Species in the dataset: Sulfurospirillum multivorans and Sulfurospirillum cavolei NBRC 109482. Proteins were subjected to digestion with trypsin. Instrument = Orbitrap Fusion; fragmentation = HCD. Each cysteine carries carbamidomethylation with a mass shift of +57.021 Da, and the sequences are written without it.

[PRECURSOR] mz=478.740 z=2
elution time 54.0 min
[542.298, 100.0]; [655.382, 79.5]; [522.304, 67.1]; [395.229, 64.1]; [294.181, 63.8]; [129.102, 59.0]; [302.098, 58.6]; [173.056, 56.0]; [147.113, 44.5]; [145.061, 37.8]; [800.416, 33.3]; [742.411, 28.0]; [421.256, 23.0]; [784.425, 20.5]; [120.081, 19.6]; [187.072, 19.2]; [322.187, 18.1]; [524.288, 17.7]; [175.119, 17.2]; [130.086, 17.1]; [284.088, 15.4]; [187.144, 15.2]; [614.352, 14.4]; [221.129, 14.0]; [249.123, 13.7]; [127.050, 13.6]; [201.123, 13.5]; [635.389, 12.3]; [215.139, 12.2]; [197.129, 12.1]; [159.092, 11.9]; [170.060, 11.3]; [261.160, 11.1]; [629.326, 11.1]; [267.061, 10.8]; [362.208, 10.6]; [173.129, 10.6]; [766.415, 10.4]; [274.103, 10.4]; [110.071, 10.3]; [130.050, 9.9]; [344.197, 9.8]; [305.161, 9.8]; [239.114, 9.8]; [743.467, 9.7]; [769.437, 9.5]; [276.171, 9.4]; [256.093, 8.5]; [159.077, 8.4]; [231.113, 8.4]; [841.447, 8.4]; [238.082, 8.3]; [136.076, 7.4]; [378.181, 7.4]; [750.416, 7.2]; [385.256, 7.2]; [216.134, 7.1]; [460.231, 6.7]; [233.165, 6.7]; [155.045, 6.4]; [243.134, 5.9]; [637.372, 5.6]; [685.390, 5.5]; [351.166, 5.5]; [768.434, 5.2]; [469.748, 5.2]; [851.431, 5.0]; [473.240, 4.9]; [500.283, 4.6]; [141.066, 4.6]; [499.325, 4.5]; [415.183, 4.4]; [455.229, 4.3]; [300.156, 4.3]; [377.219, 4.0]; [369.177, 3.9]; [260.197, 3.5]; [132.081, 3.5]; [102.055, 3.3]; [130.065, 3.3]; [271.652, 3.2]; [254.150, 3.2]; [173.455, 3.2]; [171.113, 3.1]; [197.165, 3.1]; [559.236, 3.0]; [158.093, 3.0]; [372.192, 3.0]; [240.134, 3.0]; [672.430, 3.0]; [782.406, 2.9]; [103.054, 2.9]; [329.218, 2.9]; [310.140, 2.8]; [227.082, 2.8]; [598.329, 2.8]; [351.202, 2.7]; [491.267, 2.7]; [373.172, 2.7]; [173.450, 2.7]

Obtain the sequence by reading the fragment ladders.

The precursor is at m/z 478.740, its charge is 2+, and its neutral mass is 955.465 Da.

Reading from the C-terminal end, the y series starts at water plus a proton (19.018):
y1 147.113: +128.095 = K
y2 294.181: +147.068 = F
y3 395.229: +101.048 = T
y4 542.298: +147.069 = F
y5 655.382: +113.084 = L/I
y6 784.425: +129.043 = E
y7 841.447: +57.022 = G
From the final y ion to the full peptide (MH+): 115.03 = D

b ladder from the N-terminus, baseline proton = 1.007:
b2 173.056: +172.049 = a gap that fits D + G (order open)
b3 302.098: +129.042 = E
b4 415.183: +113.085 = L/I

The peptide assignment is DGEIFTFK, for which the calculated mass is 955.465 Da. The steps do not tell L from I, so the letters chosen there are not shown by the ladders.

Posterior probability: 99%
Peak assignments: 102.06 [Imm-E], 120.08 [Imm-F], 129.10 [y1-H2O], 130.09 [y1-NH3], 145.06 [a2], 147.11 [y1], 155.05 [b2-H2O], 159.08 [internal GE-CO], 173.06 [b2], 187.07 [internal GE], 215.14 [internal EI-CO], 221.13 [internal FT-CO], 231.11 [internal FT-H2O], 233.17 [internal IF-CO], 243.13 [internal EI], 249.12 [internal FT], 261.16 [internal IF], 271.65 [y4++], 274.10 [a3], 276.17 [y2-H2O], 284.09 [b3-H2O], 294.18 [y2], 300.16 [internal GEI], 302.10 [b3], 344.20 [internal IFT-H2O], 362.21 [internal IFT], 377.22 [y3-H2O], 395.23 [y3], 415.18 [b4], 524.29 [y4-H2O], 542.30 [y4], 637.37 [y5-H2O], 655.38 [y5], 766.42 [y6-H2O], 784.43 [y6], 841.45 [y7]
Probably co-isolated: KIGSLDADITVFR (3+), giving 175.12 [y1], 322.19 [y2], 421.26 [y3], 499.33 [b5], 522.30 [y4], 614.35 [b6], 635.39 [y5], 685.39 [b7], 750.42 [y6], 800.42 [b8]